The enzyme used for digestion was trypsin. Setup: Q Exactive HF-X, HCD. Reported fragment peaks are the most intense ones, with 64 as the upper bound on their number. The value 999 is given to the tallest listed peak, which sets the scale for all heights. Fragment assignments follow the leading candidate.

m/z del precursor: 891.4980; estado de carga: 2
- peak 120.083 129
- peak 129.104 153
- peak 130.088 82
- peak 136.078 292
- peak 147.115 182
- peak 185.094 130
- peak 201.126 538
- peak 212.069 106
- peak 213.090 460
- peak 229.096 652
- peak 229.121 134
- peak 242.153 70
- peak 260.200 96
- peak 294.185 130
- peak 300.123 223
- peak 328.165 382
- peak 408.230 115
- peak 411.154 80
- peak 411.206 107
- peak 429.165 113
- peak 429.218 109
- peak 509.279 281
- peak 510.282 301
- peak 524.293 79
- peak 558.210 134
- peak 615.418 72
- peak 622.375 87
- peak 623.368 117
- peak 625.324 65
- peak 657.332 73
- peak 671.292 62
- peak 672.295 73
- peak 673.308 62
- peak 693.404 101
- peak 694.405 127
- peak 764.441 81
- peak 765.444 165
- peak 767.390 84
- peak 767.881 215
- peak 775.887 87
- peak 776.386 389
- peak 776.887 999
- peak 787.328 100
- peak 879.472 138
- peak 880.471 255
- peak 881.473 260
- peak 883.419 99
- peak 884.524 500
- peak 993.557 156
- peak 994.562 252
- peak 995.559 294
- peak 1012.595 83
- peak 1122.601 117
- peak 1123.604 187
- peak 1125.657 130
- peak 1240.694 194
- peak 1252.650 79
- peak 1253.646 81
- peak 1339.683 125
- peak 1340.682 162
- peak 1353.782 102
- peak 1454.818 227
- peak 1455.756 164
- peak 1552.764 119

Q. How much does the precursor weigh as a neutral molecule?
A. A neutral mass of 1780.981 Da follows from (m/z − 1.00728) × 2.

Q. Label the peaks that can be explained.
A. 147.115 (y1 +K), 260.200 (y2 +L), 615.418 (y5 +LEI), 884.524 (y8 +PGD), 1125.657 (y10 +IQ), 1240.694 (y11 +D), 1353.782 (y12 +L), 1454.818 (y13 +T), 229.096 (b2 +NN), 328.165 (b3 +V), 429.218 (b4 +T), 657.332 (b6 +LD), 129.104 (y1-H2O), 130.088 (y1-NH3), 994.562 (y9-H2O), 995.559 (y9-NH3), 212.069 (b2-NH3), 411.206 (b4-H2O), 524.293 (b5-H2O), 880.471 (b8-H2O), 625.324 (internal PGDLEI), 881.473 (b8-H2O 13C)

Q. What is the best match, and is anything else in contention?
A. NNVTLDIQPGDLEILK
Assignment confidence: firm, 99%
Close rivals: none